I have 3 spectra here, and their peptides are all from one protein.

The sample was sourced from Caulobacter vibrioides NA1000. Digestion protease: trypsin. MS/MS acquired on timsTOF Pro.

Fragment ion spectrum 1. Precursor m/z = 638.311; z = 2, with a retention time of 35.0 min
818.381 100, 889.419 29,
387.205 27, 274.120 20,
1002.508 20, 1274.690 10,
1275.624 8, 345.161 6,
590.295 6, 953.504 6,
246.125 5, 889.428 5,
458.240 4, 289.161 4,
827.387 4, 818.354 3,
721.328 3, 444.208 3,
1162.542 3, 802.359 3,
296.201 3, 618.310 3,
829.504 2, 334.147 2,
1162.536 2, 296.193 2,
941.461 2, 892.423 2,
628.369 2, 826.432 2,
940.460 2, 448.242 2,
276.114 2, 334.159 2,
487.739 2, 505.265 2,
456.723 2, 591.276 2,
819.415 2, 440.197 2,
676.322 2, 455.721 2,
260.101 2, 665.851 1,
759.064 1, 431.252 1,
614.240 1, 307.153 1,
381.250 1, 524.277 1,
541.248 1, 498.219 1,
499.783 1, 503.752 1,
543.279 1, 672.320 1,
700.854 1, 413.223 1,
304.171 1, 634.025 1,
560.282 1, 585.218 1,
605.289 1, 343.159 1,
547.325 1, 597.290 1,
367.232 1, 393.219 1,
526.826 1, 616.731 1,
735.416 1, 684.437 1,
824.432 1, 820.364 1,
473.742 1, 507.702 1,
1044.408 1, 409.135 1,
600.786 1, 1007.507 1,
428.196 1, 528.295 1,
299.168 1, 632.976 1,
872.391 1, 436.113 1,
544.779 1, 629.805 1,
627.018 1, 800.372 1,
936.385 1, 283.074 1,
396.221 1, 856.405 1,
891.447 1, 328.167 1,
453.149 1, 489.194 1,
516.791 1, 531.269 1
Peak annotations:
- 289.161: y2 +NR
- 590.295: y5 +VSD
- 721.328: y6 +M
- 818.381: y7 +P
- 889.419: y8 +A
- 1002.508: y9 +L
- 1162.536: y10 +C(+57.02)
- 274.120: b2 +LC(+57.02)
- 387.205: b3 +L
- 458.240: b4 +A
- 800.372: y7-H2O
- 872.391: y8-NH3
- 246.125: a2
- 629.805: prec-NH3^2
- 1275.624: prec
- 328.167: internal-PMV
- 345.161: internal-C(+57.02)LA
- 413.223: internal-LAPM
Shortlist:
1. LC(+57.02)LAPMVSDNR | 99%

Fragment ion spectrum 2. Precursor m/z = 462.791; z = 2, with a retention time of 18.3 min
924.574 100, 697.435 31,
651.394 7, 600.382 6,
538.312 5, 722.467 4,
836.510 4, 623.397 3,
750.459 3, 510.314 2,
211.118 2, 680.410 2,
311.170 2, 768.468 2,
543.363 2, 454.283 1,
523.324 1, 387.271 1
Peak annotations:
- 387.271: y3 +LVR
- 543.363: y5 +GV
- 600.382: y6 +G
- 697.435: y7 +P
- 538.312: b6
- 651.394: b7 +L
- 750.459: b8 +V
- 680.410: y7-NH3
- 836.510: y8-NH3
- 211.118: b2-NH3
- 510.314: a6
- 623.397: a7
- 722.467: a8
- 454.283: prec-NH3^2
- 924.574: prec
- 311.170: internal-PGGV
- 523.324: internal-PGGVLV
Shortlist:
1. ARPGGVLVR | 99%

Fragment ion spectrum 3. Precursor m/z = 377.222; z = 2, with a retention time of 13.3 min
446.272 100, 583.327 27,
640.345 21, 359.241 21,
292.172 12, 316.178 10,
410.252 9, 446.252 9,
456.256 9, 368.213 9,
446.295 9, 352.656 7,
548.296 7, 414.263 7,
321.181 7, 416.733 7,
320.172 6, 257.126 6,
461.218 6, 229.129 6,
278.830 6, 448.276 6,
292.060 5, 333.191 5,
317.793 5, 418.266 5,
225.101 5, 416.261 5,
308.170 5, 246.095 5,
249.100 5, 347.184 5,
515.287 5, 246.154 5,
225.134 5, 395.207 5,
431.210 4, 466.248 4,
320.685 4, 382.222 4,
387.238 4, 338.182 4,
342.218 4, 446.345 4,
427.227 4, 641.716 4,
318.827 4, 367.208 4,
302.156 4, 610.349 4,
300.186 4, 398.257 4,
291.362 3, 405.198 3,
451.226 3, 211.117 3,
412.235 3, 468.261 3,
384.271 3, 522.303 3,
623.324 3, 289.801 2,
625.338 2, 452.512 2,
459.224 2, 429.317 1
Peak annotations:
- 246.154: y2 +AR
- 359.241: y3 +L
- 446.272: y4 +S
- 583.327: y5 +H
- 292.172: y5^2
- 640.345: y6 +G
- 320.685: y6^2
- 308.170: b3 +LGH
- 395.207: b4 +S
- 229.129: y2-NH3
- 342.218: y3-NH3
- 623.324: y6-NH3
- 367.208: a4
- 368.213: prec-H2O^2
- 320.172: internal-HSL-H2O
- 338.182: internal-HSL
Shortlist:
1. LGHSLAR | 95%

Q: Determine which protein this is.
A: Multifunctional fusion protein (ribA, A0A0H3C6U2).

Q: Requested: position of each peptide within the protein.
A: LCLAPMVSDNR (66-76), ARPGGVLVR (130-138), LGHSLAR (392-398).

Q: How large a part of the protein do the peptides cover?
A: The coverage comes to 27 of 400 residues, or 7%.